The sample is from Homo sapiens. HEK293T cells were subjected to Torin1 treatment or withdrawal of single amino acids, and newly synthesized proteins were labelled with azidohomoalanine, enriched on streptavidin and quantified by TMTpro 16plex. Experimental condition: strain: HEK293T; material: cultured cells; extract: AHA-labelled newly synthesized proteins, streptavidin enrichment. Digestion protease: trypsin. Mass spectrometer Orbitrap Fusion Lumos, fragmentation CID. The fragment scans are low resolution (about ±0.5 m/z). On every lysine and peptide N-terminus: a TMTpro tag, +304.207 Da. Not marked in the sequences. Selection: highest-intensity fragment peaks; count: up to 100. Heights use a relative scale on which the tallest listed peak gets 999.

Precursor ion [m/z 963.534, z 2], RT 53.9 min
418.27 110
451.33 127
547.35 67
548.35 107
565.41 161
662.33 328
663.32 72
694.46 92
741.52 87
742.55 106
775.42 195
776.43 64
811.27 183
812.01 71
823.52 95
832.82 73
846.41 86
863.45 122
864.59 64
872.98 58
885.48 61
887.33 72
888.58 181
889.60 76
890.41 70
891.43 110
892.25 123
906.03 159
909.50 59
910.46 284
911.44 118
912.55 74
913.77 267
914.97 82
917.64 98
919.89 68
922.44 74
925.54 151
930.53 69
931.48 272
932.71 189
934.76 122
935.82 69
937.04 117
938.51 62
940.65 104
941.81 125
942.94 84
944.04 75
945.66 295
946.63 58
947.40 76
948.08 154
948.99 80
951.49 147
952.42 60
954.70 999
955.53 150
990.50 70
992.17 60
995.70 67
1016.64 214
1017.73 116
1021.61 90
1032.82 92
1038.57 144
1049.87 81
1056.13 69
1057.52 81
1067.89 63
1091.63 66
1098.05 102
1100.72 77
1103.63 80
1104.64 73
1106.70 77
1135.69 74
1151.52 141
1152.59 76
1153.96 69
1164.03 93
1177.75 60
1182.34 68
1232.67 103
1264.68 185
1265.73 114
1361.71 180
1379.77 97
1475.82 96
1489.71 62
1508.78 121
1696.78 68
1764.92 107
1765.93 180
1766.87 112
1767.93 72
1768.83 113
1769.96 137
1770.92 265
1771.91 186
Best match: IEDLLQSEENK [confident, 99%]
PTMs: only the fixed ones
Share of listed intensity explained: 39%
Bonds covered: 10 of 10
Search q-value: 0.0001
Organism: Homo sapiens
Measured neutral mass: 1925.053 Da
Stretches of unproven order: none
Ions assigned:
- 418.27: b1
- 451.33: y1
- 548.35: y2-NH3
- 565.41: y2
- 662.33: b3
- 663.32: b3+i
- 694.46: y3
- 775.42: b4
- 776.43: b4+i
- 823.52: y4
- 888.58: b5
- 889.60: b5+i
- 910.46: y5
- 911.44: y5+i
- 954.70: prec-H2O(2+)
- 1016.64: b6
- 1017.73: b6+i
- 1038.57: y6
- 1103.63: b7
- 1151.52: y7
- 1152.59: y7+i
- 1232.67: b8
- 1264.68: y8
- 1265.73: y8+i
- 1361.71: b9
- 1379.77: y9
- 1475.82: b10
- 1508.78: y10